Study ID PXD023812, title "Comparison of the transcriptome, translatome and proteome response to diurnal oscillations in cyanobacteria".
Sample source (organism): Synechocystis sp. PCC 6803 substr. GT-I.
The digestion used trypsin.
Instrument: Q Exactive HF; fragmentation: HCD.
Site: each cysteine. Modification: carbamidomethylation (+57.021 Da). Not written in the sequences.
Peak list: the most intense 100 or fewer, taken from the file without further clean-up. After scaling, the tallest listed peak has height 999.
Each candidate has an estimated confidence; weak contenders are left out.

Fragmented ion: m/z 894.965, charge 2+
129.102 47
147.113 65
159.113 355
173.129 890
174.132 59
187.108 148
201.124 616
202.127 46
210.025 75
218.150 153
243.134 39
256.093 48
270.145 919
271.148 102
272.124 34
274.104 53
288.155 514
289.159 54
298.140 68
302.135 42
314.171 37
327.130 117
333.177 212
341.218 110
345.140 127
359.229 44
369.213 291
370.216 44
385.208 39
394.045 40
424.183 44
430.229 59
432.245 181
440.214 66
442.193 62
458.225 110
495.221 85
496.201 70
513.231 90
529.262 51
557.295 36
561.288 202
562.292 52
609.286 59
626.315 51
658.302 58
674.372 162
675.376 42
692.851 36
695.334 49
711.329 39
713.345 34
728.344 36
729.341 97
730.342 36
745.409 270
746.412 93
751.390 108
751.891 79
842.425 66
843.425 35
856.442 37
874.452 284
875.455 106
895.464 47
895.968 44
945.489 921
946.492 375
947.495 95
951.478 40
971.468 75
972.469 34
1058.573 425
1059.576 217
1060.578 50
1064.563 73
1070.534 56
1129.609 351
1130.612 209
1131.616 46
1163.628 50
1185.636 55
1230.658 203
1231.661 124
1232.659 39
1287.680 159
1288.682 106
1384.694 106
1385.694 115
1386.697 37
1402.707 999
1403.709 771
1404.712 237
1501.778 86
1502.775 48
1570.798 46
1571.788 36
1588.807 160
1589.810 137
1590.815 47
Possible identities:
* SISVN[Deamidated]GTAIAEALEVDAK, near certain, 99%
PTMs: deamidation on N5; Elemental formula: C76H129N19O30; Theoretical neutral mass: 1787.9153 Da; Protein: Large ribosomal subunit protein bL21 (rplU, P74266); Residues: 101-118; Taxon: Synechocystis sp.; Measured neutral mass: 1787.915 Da; Stretches of unproven order: S1-I2
Assigned peaks:
129.10: y1-H2O
147.11: y1
159.11: int. SV-CO
173.13: a2
174.13: a2 M+1
187.11: int. SV
201.12: b2
202.13: b2 M+1
218.15: y2
243.13: int. LE
256.09: int. N[Deamidated]GT-H2O
270.15: b3-H2O
271.15: b3-H2O M+1
272.12: int. VN[Deamidated]G
274.10: int. N[Deamidated]GT
288.16: b3
289.16: b3 M+1
302.14: int. SVN[Deamidated]
314.17: int. IAE
333.18: y3
345.14: int. N[Deamidated]GTA
369.21: b4-H2O
370.22: b4-H2O M+1
385.21: int. AIAE
432.25: y4
561.29: y5
562.29: y5 M+1
674.37: y6
675.38: y6 M+1
692.85: y14-H2O^2
713.35: b8-H2O
745.41: y7
746.41: y7 M+1
751.39: y15^2
751.89: y15^2 M+1
856.44: y8-H2O
874.45: y8
875.46: y8 M+1
945.49: y9
946.49: y9 M+1
947.50: y9 M+2
1058.57: y10
1059.58: y10 M+1
1060.58: y10 M+2
1129.61: y11
1130.61: y11 M+1
1131.62: y11 M+2
1230.66: y12
1231.66: y12 M+1
1232.66: y12 M+2
1287.68: y13
1288.68: y13 M+1
1384.69: y14-H2O
1385.69: y14-H2O M+1
1386.70: y14-H2O M+2
1402.71: y14
1403.71: y14 M+1
1404.71: y14 M+2
1501.78: y15
1502.78: y15 M+1
1570.80: y16-H2O
1571.79: y16-H2O M+1
1588.81: y16
1589.81: y16 M+1
1590.82: y16 M+2